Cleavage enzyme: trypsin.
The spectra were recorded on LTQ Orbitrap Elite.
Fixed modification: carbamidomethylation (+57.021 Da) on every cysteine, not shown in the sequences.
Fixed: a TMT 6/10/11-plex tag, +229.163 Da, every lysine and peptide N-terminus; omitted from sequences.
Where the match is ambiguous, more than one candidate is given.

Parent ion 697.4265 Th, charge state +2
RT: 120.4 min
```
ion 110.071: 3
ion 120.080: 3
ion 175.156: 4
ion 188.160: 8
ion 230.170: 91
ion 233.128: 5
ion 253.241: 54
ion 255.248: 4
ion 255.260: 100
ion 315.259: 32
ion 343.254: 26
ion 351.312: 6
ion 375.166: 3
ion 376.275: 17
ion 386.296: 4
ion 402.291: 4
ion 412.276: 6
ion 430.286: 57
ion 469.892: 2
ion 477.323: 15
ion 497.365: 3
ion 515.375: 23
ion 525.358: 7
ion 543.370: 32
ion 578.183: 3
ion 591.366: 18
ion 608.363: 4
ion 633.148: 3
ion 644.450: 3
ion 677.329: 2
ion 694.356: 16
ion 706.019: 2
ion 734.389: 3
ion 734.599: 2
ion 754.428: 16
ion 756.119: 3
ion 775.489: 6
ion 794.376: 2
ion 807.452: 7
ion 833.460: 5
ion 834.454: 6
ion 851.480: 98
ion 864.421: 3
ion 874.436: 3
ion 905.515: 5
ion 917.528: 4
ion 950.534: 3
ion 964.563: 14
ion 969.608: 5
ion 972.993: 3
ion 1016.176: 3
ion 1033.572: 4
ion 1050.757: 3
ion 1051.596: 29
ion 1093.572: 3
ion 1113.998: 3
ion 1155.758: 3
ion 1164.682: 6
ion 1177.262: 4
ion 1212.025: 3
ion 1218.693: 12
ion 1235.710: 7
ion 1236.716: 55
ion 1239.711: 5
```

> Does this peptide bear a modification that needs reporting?
The answer is no.

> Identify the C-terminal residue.
Lysine, symbol K.

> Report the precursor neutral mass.
1392.838 Da, where the mass equals 2 times (m/z − 1.00728).

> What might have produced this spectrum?
ISLPYNTK
Assignment confidence: 99%

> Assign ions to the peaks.
851.480 -> y5, 230.170 -> cleaved tag, 430.286 -> b2, 543.370 -> b3, 315.259 -> a1, 1051.596 -> y7, 343.254 -> b1, 515.375 -> a3, 591.366 -> y3, 376.275 -> y1, 754.428 -> y4, 477.323 -> y2, 964.563 -> y6, 525.358 -> b3-H2O, 412.276 -> b2-H2O, 834.454 -> y5-NH3, 917.528 -> b6, 402.291 -> a2, 375.166 -> internal-PYN